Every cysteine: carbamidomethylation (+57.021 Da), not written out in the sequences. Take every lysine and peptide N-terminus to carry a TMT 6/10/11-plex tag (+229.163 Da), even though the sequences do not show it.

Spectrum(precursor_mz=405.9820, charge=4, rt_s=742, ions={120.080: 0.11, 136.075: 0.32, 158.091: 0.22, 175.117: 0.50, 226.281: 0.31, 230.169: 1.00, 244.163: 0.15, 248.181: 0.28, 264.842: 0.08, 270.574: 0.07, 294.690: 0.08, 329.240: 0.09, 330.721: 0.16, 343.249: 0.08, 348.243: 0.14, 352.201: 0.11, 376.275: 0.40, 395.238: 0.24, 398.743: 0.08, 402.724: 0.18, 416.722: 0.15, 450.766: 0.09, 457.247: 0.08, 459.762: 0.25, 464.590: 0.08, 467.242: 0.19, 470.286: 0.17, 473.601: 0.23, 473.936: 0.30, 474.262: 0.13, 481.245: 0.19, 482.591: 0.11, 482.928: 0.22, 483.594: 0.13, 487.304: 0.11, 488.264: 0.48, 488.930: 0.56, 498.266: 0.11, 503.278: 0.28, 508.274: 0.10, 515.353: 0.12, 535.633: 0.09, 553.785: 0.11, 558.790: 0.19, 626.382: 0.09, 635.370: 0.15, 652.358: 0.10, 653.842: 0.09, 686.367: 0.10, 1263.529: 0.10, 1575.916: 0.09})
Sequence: TRESEEQKR - very high
PTMs: only the fixed ones
Chemical formula: C61[13C]8H119N19[15N]2O23
Calculated monoisotopic mass: 1619.8997 Da
Mass error: -0.5 ppm
Share of listed intensity explained: 42%
From protein: Glutamate dehydrogenase 1, mitochondrial (GLUD1, P00367)
Protein positions: 91-99
Organism: Homo sapiens
Observed mass: 1619.899 Da
Stretches of unproven order: T1-R2, Q7-K8
What each peak is:
158.091	y1-NH3
175.117	y1
230.169	intact tag
244.163	b2++
330.721	y3++
352.201	b4++
395.238	y4++
416.722	b5++
450.766	y5-H2O++
459.762	y5++
470.286	b2-NH3
481.245	b6++
482.928	b8+++
503.278	y6++
515.353	y2-NH3
558.790	y7-H2O++
686.367	b4-NH3

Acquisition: This sample is of Homo sapiens origin. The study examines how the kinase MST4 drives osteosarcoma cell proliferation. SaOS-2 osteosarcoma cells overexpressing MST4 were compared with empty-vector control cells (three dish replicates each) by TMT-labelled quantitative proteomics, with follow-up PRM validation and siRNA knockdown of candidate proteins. Conditions of this sample: strain: SaOS-2; material: osteosarcoma cells; tmt mix: MST4 overexpression and empty vector control, three replicates each. Digestion was done with trypsin. MS2 spectra: HCD, acquired on Orbitrap Fusion.